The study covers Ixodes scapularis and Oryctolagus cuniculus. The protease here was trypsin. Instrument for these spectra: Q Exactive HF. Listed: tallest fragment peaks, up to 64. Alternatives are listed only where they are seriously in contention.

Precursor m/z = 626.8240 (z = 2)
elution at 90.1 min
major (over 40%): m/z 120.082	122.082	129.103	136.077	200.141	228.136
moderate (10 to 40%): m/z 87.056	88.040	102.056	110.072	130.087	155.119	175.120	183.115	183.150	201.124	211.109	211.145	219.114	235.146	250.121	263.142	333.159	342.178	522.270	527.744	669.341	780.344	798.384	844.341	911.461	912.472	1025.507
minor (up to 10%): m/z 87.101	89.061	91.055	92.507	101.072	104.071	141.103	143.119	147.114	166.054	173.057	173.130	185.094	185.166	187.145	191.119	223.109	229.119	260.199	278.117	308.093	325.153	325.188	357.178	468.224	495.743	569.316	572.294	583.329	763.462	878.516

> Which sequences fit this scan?
NLNLEFPSYR [99%]

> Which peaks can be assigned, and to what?
* 175.120 = y_1
* 522.270 = y_4
* 669.341 = y_5
* 798.384 = y_6
* 911.461 = y_7
* 1025.507 = y_8
* 228.136 = b_2
* 342.178 = b_3
* 211.109 = b_2-NH3
* 325.153 = b_3-NH3
* 87.056 = a_1
* 200.141 = a_2
* 185.094 = internal PS
* 357.178 = internal NLE
* 102.056 = imm E
* 120.082 = imm F
* 136.077 = imm Y
* 912.472 = y_7 isotope

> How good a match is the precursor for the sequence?
Calc. m/z 626.8197, error +6.9 ppm.

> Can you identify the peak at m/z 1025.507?
m/z: 1025.507 | Ion: y_8 | Description: the last 8 residues (NLEFPSYR), charge 1+

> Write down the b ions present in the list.
b2 and b3.

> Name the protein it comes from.
Tubulin alpha chain (A0A4D5S263, Ixodes scapularis), residues 252 to 261; the same sequence is also encoded elsewhere (other genes: 1).